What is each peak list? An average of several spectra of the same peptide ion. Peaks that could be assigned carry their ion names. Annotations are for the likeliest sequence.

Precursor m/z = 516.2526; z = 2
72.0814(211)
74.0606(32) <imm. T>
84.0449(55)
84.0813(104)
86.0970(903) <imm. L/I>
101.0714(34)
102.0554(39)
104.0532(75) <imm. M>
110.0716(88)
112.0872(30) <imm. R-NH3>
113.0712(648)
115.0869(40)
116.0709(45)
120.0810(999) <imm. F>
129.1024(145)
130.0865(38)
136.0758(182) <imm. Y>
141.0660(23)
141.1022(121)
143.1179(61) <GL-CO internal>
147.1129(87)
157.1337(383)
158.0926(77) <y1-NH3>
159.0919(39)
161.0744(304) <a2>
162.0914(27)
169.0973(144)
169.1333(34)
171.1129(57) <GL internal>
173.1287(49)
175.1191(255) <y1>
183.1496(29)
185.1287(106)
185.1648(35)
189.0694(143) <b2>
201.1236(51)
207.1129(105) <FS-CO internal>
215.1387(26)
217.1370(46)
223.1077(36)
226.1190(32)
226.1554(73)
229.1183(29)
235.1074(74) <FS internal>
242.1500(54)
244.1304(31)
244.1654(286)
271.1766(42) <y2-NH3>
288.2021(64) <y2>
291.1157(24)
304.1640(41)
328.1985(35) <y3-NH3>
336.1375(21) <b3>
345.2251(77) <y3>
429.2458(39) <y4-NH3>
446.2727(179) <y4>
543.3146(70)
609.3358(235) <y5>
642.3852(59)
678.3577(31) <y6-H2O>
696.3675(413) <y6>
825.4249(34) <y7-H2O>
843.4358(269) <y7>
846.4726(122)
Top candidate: GMFSYTGLR, 99%
Monoisotopic mass: 1030.4906 Da
Matched intensity: 57%
Order not fixed by the main ion series: G1-M2

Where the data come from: The sample was prepared from Escherichia coli. Tandem mass spectra were obtained by HCD.